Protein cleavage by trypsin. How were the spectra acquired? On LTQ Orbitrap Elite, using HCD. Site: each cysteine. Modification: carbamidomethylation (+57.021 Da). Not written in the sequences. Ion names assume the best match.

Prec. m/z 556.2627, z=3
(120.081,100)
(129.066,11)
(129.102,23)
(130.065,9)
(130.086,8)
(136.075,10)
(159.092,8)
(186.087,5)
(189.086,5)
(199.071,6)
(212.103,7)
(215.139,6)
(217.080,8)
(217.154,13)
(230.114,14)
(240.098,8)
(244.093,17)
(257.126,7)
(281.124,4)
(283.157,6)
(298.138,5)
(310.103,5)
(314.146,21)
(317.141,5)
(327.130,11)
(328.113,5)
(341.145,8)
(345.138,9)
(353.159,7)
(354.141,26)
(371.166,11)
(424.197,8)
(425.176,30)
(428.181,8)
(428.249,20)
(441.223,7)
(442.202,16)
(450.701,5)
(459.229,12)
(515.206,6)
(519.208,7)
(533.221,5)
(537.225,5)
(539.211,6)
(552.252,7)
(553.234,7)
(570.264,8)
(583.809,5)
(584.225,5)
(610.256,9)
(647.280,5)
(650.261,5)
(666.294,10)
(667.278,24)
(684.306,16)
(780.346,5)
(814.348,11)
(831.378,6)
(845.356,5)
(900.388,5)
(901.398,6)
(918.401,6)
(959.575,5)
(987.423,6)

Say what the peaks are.
Imm-F at 120.081; internal-NA at 186.087; internal-ST at 189.086; internal-DT-H2O at 199.071; internal-TQ-H2O at 212.103; internal-DT at 217.080; y2 at 217.154; internal-TQ at 230.114; b2-NH3 at 240.098; internal-QD at 244.093; b2 at 257.126; internal-QNA at 314.146; internal-TQD-H2O at 327.130; internal-TQD at 345.138; b3-H2O at 353.159; b3-NH3 at 354.141; b3 at 371.166; b4-H2O at 424.197; b4-NH3 at 425.176; b4 at 442.202; b5-H2O at 552.252; b5-NH3 at 553.234; b5 at 570.264; b6-NH3 at 610.256; b7-H2O at 666.294; b7-NH3 at 667.278; b7 at 684.306; b8-NH3 at 814.348; b8 at 831.378; b9-H2O at 900.388; b9 at 918.401; b10-H2O at 987.423

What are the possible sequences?
QQNAQGGFSSTQDTVV 0.99